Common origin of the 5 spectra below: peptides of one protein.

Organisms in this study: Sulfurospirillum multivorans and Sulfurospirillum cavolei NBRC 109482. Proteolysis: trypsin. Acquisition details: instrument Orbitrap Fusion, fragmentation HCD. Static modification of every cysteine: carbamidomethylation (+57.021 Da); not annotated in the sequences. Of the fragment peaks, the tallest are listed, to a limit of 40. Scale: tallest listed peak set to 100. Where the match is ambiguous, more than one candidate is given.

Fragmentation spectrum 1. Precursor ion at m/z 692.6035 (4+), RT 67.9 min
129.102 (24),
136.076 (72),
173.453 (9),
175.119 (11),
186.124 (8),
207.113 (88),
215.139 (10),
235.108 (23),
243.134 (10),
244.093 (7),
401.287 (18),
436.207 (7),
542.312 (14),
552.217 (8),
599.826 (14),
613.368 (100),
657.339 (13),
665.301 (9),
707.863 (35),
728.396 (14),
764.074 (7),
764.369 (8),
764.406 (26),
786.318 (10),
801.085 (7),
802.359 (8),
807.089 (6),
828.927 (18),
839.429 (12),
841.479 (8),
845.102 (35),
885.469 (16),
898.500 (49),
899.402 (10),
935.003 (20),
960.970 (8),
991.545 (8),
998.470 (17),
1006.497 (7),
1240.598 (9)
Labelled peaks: y1 +R (175.119), y3 +LL (401.287), y5 +PD (613.368), y6 +D (728.396), y7 +L (841.479), y8 +G (898.500), y10++ +GK (542.312), y11++ +D (599.826), y12++ +D (657.339), y13++ +T (707.863), y14++ +I (764.406), y15++ +E (828.927), y16++ +I (885.469), y17++ +V (935.003), y18++ +I (991.545), y21+++ +GNH (764.074), y22+++ +E (807.089), y23+++ +N (845.102), b2 +AY (235.108), b7 (786.318), b8 +I (899.402), b9 +V (998.470), b11 +IE (1240.598), a2 (207.113), internal GK (186.124), internal IT (215.139), internal IE (243.134), internal NE (244.093), Y immonium (136.076)
Candidate: AYNEGNHIVIEITDDGKGLDPDLLR [0.99]

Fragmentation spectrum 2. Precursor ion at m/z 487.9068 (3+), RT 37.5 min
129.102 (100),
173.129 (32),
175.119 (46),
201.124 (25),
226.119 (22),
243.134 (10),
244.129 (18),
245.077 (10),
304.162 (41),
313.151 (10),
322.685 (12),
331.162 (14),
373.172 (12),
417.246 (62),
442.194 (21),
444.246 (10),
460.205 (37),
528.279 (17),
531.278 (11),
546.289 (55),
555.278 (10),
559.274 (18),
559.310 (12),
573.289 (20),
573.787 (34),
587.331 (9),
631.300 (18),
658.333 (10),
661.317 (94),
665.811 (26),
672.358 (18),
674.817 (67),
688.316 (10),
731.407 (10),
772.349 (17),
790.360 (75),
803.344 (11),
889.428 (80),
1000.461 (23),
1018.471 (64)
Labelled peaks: y1 +R (175.119), y2 +E (304.162), y3 +I (417.246), y4 +E (546.289), y5 +D (661.317), y5++ (331.162), y6 +E (790.360), y7 +V (889.428), y8 +E (1018.471), y9++ +K (573.787), y10++ +D (631.300), y11++ +S (674.817), b2 +LS (201.124), b4 +DK (444.246), b5 +E (573.289), b6 +V (672.358), y4-H2O (528.279), y6-H2O (772.349), y8-H2O (1000.461), y11-H2O++ (665.811), b5-H2O (555.278), a2 (173.129), internal EI (243.134), internal DK (244.129), internal ED (245.077), internal DKE (373.172), internal SDKE (460.205)
Candidate: LSDKEVEDEIER [0.99]

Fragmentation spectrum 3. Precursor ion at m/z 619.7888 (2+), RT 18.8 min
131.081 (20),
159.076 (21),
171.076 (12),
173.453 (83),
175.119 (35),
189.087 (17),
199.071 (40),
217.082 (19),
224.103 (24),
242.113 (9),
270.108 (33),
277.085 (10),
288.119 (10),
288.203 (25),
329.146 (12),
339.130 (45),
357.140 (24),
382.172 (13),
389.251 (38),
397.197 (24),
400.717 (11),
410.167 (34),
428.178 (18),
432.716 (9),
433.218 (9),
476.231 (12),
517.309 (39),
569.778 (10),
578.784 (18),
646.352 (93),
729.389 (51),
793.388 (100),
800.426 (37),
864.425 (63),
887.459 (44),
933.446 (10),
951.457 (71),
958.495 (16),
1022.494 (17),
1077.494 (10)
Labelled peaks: y1 +R (175.119), y2 +I (288.203), y3 +T (389.251), y4 +Q (517.309), y5 +E (646.352), y6 +M[Oxidation] (793.388), y6++ (397.197), y7 +A (864.425), y7++ (432.716), y8 +S (951.457), y8++ (476.231), y9 +A (1022.494), b2 +ES (217.082), b3 +A (288.119), y6-CH4SO (729.389), y7-CH4SO (800.426), y7-CH4SO++ (400.717), y8-CH4SO (887.459), y8-H2O (933.446), y9-CH4SO (958.495), b2-H2O (199.071), b3-H2O (270.108), b4-H2O (357.140), b5-H2O (428.178), a2 (189.087), internal SA-CO (131.081), internal SA (159.076), internal M[Oxidation]E (277.085), y7++ M+1 (433.218)
Candidate: ESASAM[Oxidation]EQTIR [0.99]

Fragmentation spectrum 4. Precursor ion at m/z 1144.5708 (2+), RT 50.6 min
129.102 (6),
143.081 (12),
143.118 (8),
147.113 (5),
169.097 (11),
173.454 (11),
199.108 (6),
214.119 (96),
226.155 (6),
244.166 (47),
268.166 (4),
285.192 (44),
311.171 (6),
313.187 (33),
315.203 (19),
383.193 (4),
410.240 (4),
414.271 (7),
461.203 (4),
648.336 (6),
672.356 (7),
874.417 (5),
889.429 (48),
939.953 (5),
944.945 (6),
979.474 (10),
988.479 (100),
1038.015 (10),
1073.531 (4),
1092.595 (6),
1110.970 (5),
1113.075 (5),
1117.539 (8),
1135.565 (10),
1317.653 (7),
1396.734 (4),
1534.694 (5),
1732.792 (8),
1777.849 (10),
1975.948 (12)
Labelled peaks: y1 +K (147.113), y2 +P (244.166), y3 +A (315.203), y4 +V (414.271), y6 +EE (672.356), y8 +SD (874.417), y10 +KD (1117.539), y12 +SL (1317.653), y16 (1777.849), y16++ (889.429), y17++ +T (939.953), y18 +P (1975.948), y18++ (988.479), y19++ +V (1038.015), y20++ +A (1073.531), b2 +AA (143.081), b3 +A (214.119), b4 +V (313.187), b5 +P (410.240), y1-H2O (129.102), y2-H2O (226.155), y18-H2O++ (979.474), a4 (285.192), p-H2O++ (1135.565), internal AP (169.097), internal PT (199.108), internal AVP (268.166), internal PTPS (383.193), internal PSFE (461.203)
Candidate: AAAVPTPSFESLKDSDEEVAPK [0.99]

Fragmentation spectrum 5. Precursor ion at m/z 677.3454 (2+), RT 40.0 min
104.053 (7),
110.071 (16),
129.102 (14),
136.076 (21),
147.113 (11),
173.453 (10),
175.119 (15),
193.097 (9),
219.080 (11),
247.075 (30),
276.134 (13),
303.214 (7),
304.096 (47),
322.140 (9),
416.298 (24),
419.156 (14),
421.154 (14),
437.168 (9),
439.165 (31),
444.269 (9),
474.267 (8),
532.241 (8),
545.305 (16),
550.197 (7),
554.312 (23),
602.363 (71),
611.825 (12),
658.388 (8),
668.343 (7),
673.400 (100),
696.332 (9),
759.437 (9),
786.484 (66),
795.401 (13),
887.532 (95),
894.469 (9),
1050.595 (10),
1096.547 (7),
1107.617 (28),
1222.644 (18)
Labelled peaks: y1 +K (147.113), y2 +R (303.214), y3 +I (416.298), y5 +GE (602.363), y6 +A (673.400), y7 +L (786.484), y8 +T (887.532), y8++ (444.269), y9 +Y (1050.595), y10 +G (1107.617), y10++ (554.312), y11 +D (1222.644), y11++ (611.825), b2 +MD (247.075), b3 +G (304.096), y1-H2O (129.102), y10-H2O++ (545.305), b5-H2O (550.197), a2 (219.080), p-H2O++ (668.343), internal GYT (322.140), internal DGYT (437.168), M immonium (104.053), Y immonium (136.076)
Candidate: MDGYTLAGEIRK [0.99]

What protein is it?
histidine kinase (cheA, A0AA86AL82, Sulfurospirillum multivorans).

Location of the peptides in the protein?
LSDKEVEDEIER (162-173), AAAVPTPSFESLKDSDEEVAPK (194-215), ESASAMEQTIR (237-247), AYNEGNHIVIEITDDGKGLDPDLLR (394-418), MDGYTLAGEIRK (715-726).

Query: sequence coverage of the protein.
Residue count: 82 covered of 778 total (11%).